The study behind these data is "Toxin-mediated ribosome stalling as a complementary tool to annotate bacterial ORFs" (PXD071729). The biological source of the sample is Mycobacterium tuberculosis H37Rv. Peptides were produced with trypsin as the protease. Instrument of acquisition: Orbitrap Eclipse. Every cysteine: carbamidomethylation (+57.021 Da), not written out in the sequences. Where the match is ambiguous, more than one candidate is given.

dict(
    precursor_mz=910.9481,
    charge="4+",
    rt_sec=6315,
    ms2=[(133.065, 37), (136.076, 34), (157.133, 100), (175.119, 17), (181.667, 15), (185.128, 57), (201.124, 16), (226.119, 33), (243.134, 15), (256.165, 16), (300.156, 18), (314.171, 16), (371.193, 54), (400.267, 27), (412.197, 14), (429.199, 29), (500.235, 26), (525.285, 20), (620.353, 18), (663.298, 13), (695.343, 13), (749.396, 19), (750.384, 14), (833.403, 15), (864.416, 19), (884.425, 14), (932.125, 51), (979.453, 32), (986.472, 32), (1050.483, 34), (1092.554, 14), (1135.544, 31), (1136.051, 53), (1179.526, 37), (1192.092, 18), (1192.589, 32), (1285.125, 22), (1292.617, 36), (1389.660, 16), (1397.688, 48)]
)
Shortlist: {"AIADIEAYPQWISEYKEVEILEADDEGYPKR": "firm, 99%"}
Mods: none; Elemental formula: C165H246N38O55; Monoisotopic mass: 3639.7621 Da; Precursor error: +0.3 ppm; Share of listed intensity explained: 84%; From protein: Conserved protein TB16.3 (TB16.3, O53519); Position in protein: 21-51; Taxon: Mycobacterium tuberculosis
Assignments: 136.076: imm(Y), 157.133: a2, 175.119: y1, 185.128: b2, 201.124: int(IS), 226.119: int(PQ), 243.134: int(IE), 256.165: b3, 300.156: int(IAD), 314.171: int(IEA), 371.193: b4, 400.267: y3, 412.197: int(PQW), 429.199: int(ADIE), 525.285: int(PQWI), 620.353: y5, 749.396: y6, 864.416: y7, 932.125: y23^3, 979.453: y8, 986.472: y24^3, 1050.483: y9, 1135.544: y19^2, 1136.051: y19^2 isotope, 1179.526: y10, 1192.092: y20^2, 1192.589: y20^2 isotope, 1285.125: y21^2, 1292.617: y11, 1397.688: y23^2